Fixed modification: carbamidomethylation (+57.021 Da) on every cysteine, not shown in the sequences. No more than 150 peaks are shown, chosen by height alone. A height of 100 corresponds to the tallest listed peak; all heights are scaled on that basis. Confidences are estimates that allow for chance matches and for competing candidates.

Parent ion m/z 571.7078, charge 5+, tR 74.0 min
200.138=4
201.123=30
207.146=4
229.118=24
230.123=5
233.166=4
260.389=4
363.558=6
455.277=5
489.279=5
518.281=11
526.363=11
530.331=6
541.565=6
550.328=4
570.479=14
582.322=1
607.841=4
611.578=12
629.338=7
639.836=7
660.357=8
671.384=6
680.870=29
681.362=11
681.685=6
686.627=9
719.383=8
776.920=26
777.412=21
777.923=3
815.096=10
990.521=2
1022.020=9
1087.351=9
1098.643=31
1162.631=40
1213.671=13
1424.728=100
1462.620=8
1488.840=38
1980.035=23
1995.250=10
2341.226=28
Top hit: IDLATGKIDDFIKFDTGRLVM[Oxidation]VTGGR
Est. probability: 90%
Modified residues: oxidation on M21 | Chemical formula: C126H208N34O39S | Precursor error: -1.1 ppm | Intensity explained: 61% | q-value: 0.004 | Precursor neutral mass: 2853.503 Da | Order taken from the database: I1-D2, L3-T5, G6-K7, D9-I12, F14-D15, T16-M21, V22-R26
Interpreted peaks: a2 at 201.123, b2 at 229.118, b2+i at 230.123, y5 at 489.279, y14^3 at 518.281, y7-64 at 671.384, y18^3 at 681.685, y19^3 at 719.383, y14^2 at 776.920, y18^2 at 1022.020, y11-64 at 1098.643, y11 at 1162.631, y12-64 at 1213.671, y13 at 1424.728, y14-64 at 1488.840, y21 at 2341.226

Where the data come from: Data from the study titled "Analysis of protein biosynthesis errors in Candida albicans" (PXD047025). organism=Candida albicans. Recorded for this sample: strain: T0; genotype: wild type; material: cells; medium: YPD; time: exponential phase (OD 1.0-1.5). Proteolysis: trypsin. MS instrument: Q Exactive.